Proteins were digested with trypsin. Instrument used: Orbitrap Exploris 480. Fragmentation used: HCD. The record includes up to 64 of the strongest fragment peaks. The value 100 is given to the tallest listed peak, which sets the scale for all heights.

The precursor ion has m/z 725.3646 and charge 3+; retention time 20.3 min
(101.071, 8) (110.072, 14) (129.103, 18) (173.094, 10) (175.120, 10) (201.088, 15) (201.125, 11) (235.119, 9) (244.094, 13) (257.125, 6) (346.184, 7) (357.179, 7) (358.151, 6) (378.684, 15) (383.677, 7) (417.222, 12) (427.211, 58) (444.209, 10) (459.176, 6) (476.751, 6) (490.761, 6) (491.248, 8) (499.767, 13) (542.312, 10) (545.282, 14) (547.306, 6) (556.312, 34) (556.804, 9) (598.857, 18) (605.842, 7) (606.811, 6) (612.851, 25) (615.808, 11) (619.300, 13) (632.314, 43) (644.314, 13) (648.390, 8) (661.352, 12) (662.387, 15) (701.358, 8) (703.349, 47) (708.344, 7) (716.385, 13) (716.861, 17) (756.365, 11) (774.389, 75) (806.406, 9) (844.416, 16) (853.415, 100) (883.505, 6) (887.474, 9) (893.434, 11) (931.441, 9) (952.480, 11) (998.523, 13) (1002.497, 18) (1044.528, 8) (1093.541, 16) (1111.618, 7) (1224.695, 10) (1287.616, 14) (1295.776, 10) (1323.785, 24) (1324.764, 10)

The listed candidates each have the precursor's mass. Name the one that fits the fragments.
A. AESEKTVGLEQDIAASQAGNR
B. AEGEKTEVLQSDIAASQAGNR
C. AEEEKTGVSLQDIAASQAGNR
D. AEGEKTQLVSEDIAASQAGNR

Answer C: AEEEKTGVSLQDIAASQAGNR.

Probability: 99%
Fragment assignments:
y1 175.12
y3 346.18
y4 417.22
y5 545.28
y6 632.31
y7 703.35
y8 774.39
y9 887.47
y10 1002.50
b2 201.09
b4 459.18
b8 844.42
b9 931.44
b10 1044.53
b12 1287.62
b12++ 644.31
b16-H2O++ 806.41
a2 173.09
internal QAG 257.13
internal LQD 357.18
internal SLQD 444.21
Imm-Q 101.07
Looks chimeric with: AGLRKEEVDLLVPHQANMR/3 at m/z 726.06, with y5 619.30, y6 756.37, y7 853.42, b8 883.51, y8 952.48, b10 1111.62, b11 1224.70